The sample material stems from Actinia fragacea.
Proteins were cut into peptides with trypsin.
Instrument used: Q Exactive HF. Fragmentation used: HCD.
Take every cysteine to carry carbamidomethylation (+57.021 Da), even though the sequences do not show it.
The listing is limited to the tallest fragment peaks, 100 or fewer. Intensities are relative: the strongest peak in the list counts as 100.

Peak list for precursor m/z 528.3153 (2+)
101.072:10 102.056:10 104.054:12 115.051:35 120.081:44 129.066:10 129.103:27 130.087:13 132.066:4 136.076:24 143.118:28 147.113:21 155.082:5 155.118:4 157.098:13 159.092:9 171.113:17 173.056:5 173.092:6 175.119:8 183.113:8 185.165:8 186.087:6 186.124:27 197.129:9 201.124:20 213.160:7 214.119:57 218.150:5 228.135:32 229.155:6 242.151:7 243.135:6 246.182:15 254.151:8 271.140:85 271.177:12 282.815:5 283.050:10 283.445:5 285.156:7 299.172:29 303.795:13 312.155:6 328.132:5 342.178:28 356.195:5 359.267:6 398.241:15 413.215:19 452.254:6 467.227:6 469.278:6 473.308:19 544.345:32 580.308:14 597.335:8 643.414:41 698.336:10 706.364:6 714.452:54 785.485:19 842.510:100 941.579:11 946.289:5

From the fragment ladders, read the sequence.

The precursor ion at m/z 528.3153 carries charge 2+, so its neutral mass is 1054.616 Da.

y series, read from the C-terminus, beginning at water plus a proton (19.018):
y1 147.113: +128.095 = K
y2 246.182: +99.069 = V
y3 359.267: +113.085 = L/I
y4 473.308: +114.041 = N
y5 544.345: +71.037 = A
y6 643.414: +99.069 = V
y7 714.452: +71.038 = A
y8 785.485: +71.033 = A
y9 842.510: +57.025 = G
y10 941.579: +99.069 = V
Mass difference, last y ion to MH+: 114.04 = a mass that would fit N, or G + G

We read the b series from the N-terminus, starting from a proton (1.007):
b? 115.051: +114.044 = a mass that would fit N, or G + G
b? 214.119: +99.068 = V
b? 271.140: +57.021 = G
b? 342.178: +71.038 = A
b? 413.215: +71.037 = A

Partial sequence: {114.044}VGAAVANLVK. Leu and Ile weigh the same, so both are written L.

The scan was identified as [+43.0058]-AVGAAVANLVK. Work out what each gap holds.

Gap 114.044 -> [+43.0058]-A (114.043)
Whole peptide: calculated 1054.613 Da, measured 1054.616.

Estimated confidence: 90%
Fragment assignments: 101.07 is int GA-28, 115.05 is b1, 129.07 is int GA, 129.10 is y1-18, 130.09 is y1-17, 143.12 is int AV-28, 147.11 is y1, 157.10 is int VG, 171.11 is int AV, 185.17 is int LV-28, 186.09 is int AN, 186.12 is a2, 213.16 is int LV, 214.12 is b2, 228.14 is int NL, 229.16 is y2-17, 242.15 is int AAV, 246.18 is y2, 271.14 is b3, 285.16 is int VAN, 299.17 is int ANL, 342.18 is b4, 356.20 is int AVAN, 359.27 is y3, 398.24 is int VANL, 413.22 is b5, 473.31 is y4, 544.35 is y5, 643.41 is y6, 714.45 is y7, 785.49 is y8, 842.51 is y9, 941.58 is y10